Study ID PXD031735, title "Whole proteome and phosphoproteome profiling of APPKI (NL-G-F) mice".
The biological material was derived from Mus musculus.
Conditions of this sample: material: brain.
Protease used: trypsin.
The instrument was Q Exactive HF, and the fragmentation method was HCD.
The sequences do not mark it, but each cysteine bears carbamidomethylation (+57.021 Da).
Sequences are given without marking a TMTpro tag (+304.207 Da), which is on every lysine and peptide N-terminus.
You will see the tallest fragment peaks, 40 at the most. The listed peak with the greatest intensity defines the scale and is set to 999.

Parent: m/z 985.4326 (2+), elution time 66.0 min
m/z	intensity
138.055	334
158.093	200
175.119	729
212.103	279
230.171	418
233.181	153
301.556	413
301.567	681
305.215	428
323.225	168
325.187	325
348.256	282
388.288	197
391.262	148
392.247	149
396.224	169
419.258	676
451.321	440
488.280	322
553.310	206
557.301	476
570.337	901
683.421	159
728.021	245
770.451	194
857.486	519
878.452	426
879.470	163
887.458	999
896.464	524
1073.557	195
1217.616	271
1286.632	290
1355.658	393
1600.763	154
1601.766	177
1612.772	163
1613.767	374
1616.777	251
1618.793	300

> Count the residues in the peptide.
It contains 15 residues.

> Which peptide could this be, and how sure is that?
NS[+79.9663]S[+79.9663]GSSESSLPNLAR (prob. 90%); alternatively NS[+79.9663]SGS[+79.9663]SESSLPNLAR (prob. 5%)

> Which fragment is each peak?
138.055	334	n/a
158.093	200	y1-NH3
175.119	729	y1
212.103	279	n/a
230.171	418	n/a
233.181	153	n/a
301.556	413	n/a
301.567	681	n/a
305.215	428	intact tag
323.225	168	n/a
325.187	325	int. LPN
348.256	282	n/a
388.288	197	n/a
391.262	148	a1
392.247	149	n/a
396.224	169	int. PNLA
419.258	676	b1
451.321	440	n/a
488.280	322	b2-H3PO4
553.310	206	y5-NH3
557.301	476	n/a
570.337	901	y5
683.421	159	y6
728.021	245	n/a
770.451	194	y7
857.486	519	y8
878.452	426	n/a
879.470	163	n/a
887.458	999	n/a
896.464	524	n/a
1073.557	195	y10
1217.616	271	y12
1286.632	290	y13-H3PO4
1355.658	393	n/a
1600.763	154	n/a
1601.766	177	n/a
1612.772	163	n/a
1613.767	374	n/a
1616.777	251	n/a
1618.793	300	n/a